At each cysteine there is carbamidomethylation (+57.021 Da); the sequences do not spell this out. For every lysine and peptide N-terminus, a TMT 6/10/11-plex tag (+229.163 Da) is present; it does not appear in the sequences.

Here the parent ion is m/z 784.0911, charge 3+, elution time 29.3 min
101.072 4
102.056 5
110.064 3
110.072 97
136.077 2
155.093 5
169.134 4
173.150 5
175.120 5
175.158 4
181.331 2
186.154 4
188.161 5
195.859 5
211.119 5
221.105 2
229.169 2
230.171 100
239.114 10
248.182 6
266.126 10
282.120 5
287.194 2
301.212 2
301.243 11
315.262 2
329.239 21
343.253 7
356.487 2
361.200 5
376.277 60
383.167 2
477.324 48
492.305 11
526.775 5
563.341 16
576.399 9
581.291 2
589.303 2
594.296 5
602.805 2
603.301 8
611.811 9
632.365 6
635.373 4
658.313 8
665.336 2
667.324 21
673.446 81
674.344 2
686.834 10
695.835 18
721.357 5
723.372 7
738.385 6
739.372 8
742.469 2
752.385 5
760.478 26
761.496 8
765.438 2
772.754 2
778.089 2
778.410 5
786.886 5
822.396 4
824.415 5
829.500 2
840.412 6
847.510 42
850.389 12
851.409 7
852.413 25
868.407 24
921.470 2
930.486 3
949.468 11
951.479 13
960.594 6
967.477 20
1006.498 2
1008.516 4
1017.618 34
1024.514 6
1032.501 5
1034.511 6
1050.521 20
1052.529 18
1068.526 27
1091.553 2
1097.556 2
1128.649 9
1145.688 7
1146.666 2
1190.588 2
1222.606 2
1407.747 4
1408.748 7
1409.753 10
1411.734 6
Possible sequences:
  VYACEVTH(+15.99)QGLSSPVTK (0.65)
Marked peaks:
376.28  y1
477.32  y2
576.40  y3
673.45  y4
760.48  y5
847.51  y6
960.59  y7
1017.62  y8
329.24  b1
492.31  b2
563.34  b3
723.37  b4
852.41  b5
951.48  b6
1052.53  b7
603.30  b8 2+
667.32  b9 2+
695.84  b10 2+
752.39  b11 2+
742.47  y5-H2O
829.50  y6-H2O
1128.65  y9-NH3
921.47  y15-NH3 2+
1034.51  b7-H2O
594.30  b8-H2O 2+
658.31  b9-H2O 2+
686.83  b10-H2O 2+
786.89  b12-H2O 2+
301.24  a1
824.42  a5
778.09  prec-H2O 3+
778.41  prec-NH3 3+
282.12  H(+15.99)Q internal
383.17  TH(+15.99)Q internal
101.07  Q immonium
102.06  E immonium
110.07  H immonium
136.08  Y immonium
230.17  whole tag

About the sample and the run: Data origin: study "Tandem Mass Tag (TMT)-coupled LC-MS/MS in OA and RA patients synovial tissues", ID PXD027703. The sample under study is from Homo sapiens. Recorded for this sample: run type: fraction series; material: synovial tissue; mixed groups: rheumatoid arthritis pools and osteoarthritis pools; extract: high pH reversed-phase peptide fraction. Protease: trypsin. Acquisition details: instrument Q Exactive, fragmentation HCD.